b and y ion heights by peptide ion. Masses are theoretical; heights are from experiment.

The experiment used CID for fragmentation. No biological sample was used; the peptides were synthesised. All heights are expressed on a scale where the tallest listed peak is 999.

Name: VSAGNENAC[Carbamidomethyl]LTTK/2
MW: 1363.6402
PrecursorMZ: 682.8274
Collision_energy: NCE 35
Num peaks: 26
248.1605 93 y2
258.1448 6 b3
315.1663 21 b4
347.1836 1 y6^2
349.2082 286 y3
429.2092 41 b5
462.2922 171 y4
525.7479 51 y9^2
554.2586 43 y10^2
558.2518 62 b6
589.7772 999 y11^2
622.3229 418 y5
633.2932 399 y12^2
672.2947 28 b7
693.3600 292 y6
743.3318 60 b8
807.4029 577 y7
903.3625 33 b9
936.4455 279 y8
1016.4466 84 b10
1050.4884 160 y9
1107.5099 286 y10
1117.4943 35 b11
1178.5470 131 y11
1218.5419 16 b12
1265.5791 27 y12

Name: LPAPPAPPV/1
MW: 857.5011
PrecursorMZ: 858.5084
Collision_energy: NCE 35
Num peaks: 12
282.1812 6 b3
312.1918 225 y3
379.2340 114 b4
383.2289 9 y4
476.2867 21 b5
480.2816 23 y5
547.3239 725 b6
577.3344 999 y6
644.3766 58 b7
648.3715 86 y7
741.4294 21 b8
745.4243 25 y8

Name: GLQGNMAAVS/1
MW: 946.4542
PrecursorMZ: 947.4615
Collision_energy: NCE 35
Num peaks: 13
299.1714 1 b3
347.1925 1 y4
356.1928 2 b4
470.2358 8 b5
478.2330 1 y5
592.2759 1 y6
601.2762 30 b6
649.2974 7 y7
672.3134 57 b7
743.3505 148 b8
777.3560 38 y8
842.4189 999 b9
890.4400 1 y9

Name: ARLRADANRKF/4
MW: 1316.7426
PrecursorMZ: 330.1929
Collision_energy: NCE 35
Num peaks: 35
166.0863 125 y1
166.4484 125 b4^3
188.7799 1 y4^3
212.4590 4 y5^3
225.6448 7 y3^2
228.1455 26 b2
228.4698 26 b6^3
249.1690 35 b4^2
250.8013 3 y6^3
252.1488 5 b7^3
274.4803 7 y7^3
282.6663 10 y4^2
284.6875 23 b5^2
290.1631 3 b8^3
318.1848 334 y5^2
326.5140 1 y8^3
341.2296 12 b3
342.1968 999 b9^3
342.2010 999 b6^2
364.2087 81 y9^3
377.7196 52 b7^2
411.2169 48 y7^2
416.2424 3 y10^3
434.7410 97 b8^2
450.2823 11 y3
489.2674 11 y8^2
497.3307 1 b4
512.7916 20 b9^2
545.8094 9 y9^2
564.3253 6 y4
568.3678 11 b5
576.8391 1 b10^2
635.3624 2 y5
683.3947 1 b6
750.3893 1 y6

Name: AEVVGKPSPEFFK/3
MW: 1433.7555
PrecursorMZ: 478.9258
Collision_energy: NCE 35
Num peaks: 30
147.1128 1 y1
201.0870 542 b2
221.1284 1 y3^2
292.6738 8 b6^2
294.1812 1 y2
300.1554 230 b3
334.1761 27 y5^2
341.2001 1 b7^2
377.6921 1 y6^2
384.7162 12 b8^2
399.2238 131 b4
426.2185 95 y7^2
433.2425 2 b9^2
441.2496 13 y3
456.2453 8 b5
490.2660 15 y8^2
518.7767 535 y9^2
568.3110 999 y10^2
570.2922 11 y4
571.2980 1 b11^2
584.3402 18 b6
667.3450 25 y5
681.3930 7 b7
682.3665 82 y12^2
754.3770 4 y6
768.4250 11 b8
851.4298 73 y7
979.5247 1 y8
994.5204 1 b10
1036.5463 1 y9

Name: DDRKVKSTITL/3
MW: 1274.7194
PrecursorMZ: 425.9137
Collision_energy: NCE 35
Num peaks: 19
132.1019 570 y1
194.0848 1 b3^2
231.0612 74 b2
233.1496 999 y2
258.1323 13 b4^2
307.6665 58 b5^2
331.7078 39 y6^2
346.2336 44 y3
445.2895 10 y8^2
447.2813 19 y4
465.7538 129 b8^2
515.2573 599 b4
534.3134 20 y5
614.3256 57 b5
662.4083 27 y6
742.4206 21 b6
761.4767 6 y7
829.4526 5 b7
930.5003 5 b8

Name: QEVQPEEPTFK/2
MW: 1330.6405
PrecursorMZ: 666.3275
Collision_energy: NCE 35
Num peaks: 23
258.1085 39 b2
294.1812 29 y2
311.1658 5 y5^2
357.1768 79 b3
395.2289 2 y3
424.2134 23 y7^2
485.2354 98 b4
488.2427 61 y8^2
492.2816 156 y4
537.7769 28 y9^2
582.2882 4 b5
602.2982 27 y10^2
621.3243 47 y5
711.3308 13 b6
750.3668 14 y6
840.3734 63 b7
847.4196 999 y7
937.4261 3 b8
975.4782 74 y8
1038.4739 7 b9
1074.5466 86 y9
1185.5422 32 b10
1203.5892 8 y10

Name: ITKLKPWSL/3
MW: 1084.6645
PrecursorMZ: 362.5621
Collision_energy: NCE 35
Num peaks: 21
132.1019 148 y1
172.1206 1 b3^2
215.1390 78 b2
219.1339 49 y2
228.6627 1 b4^2
292.7101 27 b5^2
315.6841 2 y5^2
341.2365 137 b6^2
343.2340 18 b3
372.2262 2 y6^2
405.2133 3 y3
434.2762 85 b7^2
436.2737 60 y7^2
456.3181 30 b4
477.7922 999 b8^2
486.7975 526 y8^2
502.2660 27 y4
584.4130 2 b5
630.3610 6 y5
681.4658 1 b6
743.4450 10 y6

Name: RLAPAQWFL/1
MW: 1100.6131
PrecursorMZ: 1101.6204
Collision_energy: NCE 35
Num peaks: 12
341.2296 105 b3
438.2823 39 b4
465.2496 43 y3
509.3195 260 b5
593.3082 41 y4
637.3780 288 b6
664.3453 6 y5
761.3981 526 y6
823.4573 315 b7
832.4352 335 y7
945.5193 68 y8
970.5258 999 b8

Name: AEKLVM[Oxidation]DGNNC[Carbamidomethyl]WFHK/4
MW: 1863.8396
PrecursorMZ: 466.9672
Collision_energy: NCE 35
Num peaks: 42
147.1128 9 y1
165.0946 2 b3^2
201.0870 64 b2
216.1237 3 y3^2
271.1708 14 b5^2
284.1717 11 y2
309.1634 6 y4^2
329.1819 9 b3
335.8168 8 y7^3
344.6885 36 b6^2
389.1787 22 y5^2
393.1663 15 y9^3
402.2020 26 b7^2
431.2401 35 y3
442.1781 84 y10^3
442.2660 84 b4
446.2001 52 y6^2
475.2009 11 y11^3
487.7342 9 b9^2
503.2216 28 y7^2
531.7324 96 y8^2
541.3344 61 b5
544.7557 28 b10^2
555.5939 999 y13^3
589.2458 358 y9^2
598.6081 456 y14^3
617.3195 47 y4
624.7710 14 b11^2
662.7635 154 y10^2
688.3698 7 b6
712.2977 17 y11^2
768.8398 56 y12^2
777.3501 7 y5
791.3448 4 b13^2
803.3968 1 b7
832.8872 1 y13^2
860.4182 2 b8
891.3930 2 y6
974.4612 1 b9
1062.4574 1 y8
1088.5040 1 b10
1177.4844 1 y9

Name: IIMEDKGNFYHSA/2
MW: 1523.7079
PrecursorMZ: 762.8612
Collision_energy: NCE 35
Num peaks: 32
227.1754 70 b2
314.1459 176 y3
358.2159 41 b3
369.6639 8 y6^2
394.2046 6 b7^2
398.1747 20 y7^2
451.2260 15 b8^2
462.2221 23 y8^2
477.2092 110 y4
487.2585 74 b4
519.7356 62 y9^2
584.2569 82 y10^2
602.2854 152 b5
606.2919 63 b10^2
624.2776 138 y5
649.7772 999 y11^2
674.8214 910 b11^2
706.3192 273 y12^2
718.3373 983 b12^2
730.3804 140 b6
738.3206 92 y6
787.4019 45 b7
795.3420 249 y7
901.4448 102 b8
923.4370 252 y8
1038.4640 228 y9
1048.5132 189 b9
1167.5065 159 y10
1211.5765 352 b10
1298.5470 335 y11
1348.6354 17 b11
1411.6311 2 y12

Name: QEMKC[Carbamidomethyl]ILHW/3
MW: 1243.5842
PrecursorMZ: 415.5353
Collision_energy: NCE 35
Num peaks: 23
205.0972 295 y1
228.1237 42 y3^2
258.1085 49 b2
259.1256 19 b4^2
284.6657 100 y4^2
339.1409 97 b5^2
342.1561 264 y2
364.6811 399 y5^2
389.1489 30 b3
395.6830 62 b6^2
428.7285 701 y6^2
452.2250 13 b7^2
455.2401 999 y3
494.2488 500 y7^2
517.2439 64 b4
520.7545 420 b8^2
558.7701 136 y8^2
568.3242 239 y4
677.2745 4 b5
728.3549 54 y5
790.3586 3 b6
856.4498 3 y6
903.4427 3 b7

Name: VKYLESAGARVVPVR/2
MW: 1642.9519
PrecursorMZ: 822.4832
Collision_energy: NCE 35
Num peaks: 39
274.1874 41 y2
371.2401 467 y3
391.2340 141 b3
396.2185 5 b7^2
398.7612 6 y7^2
427.2720 8 y8^2
460.2478 16 b9^2
462.7905 63 y9^2
470.3085 201 y4
504.3181 59 b4
506.3065 999 y10^2
538.2984 33 b10^2
569.3770 411 y5
570.8278 27 y11^2
587.8326 88 b11^2
627.3699 192 y12^2
633.3607 131 b5
637.3668 65 b12^2
685.8932 100 b13^2
708.9016 461 y13^2
720.3926 56 b6
725.4781 33 y6
735.4274 72 b14^2
772.9490 259 y14^2
791.4298 198 b7
796.5152 97 y7
848.4512 63 b8
853.5366 86 y8
919.4883 67 b9
924.5737 76 y9
1011.6058 311 y10
1075.5895 245 b10
1140.6484 90 y11
1174.6578 165 b11
1253.7324 44 y12
1273.7263 955 b12
1370.7791 24 b13
1416.7958 38 y13
1469.8475 928 b14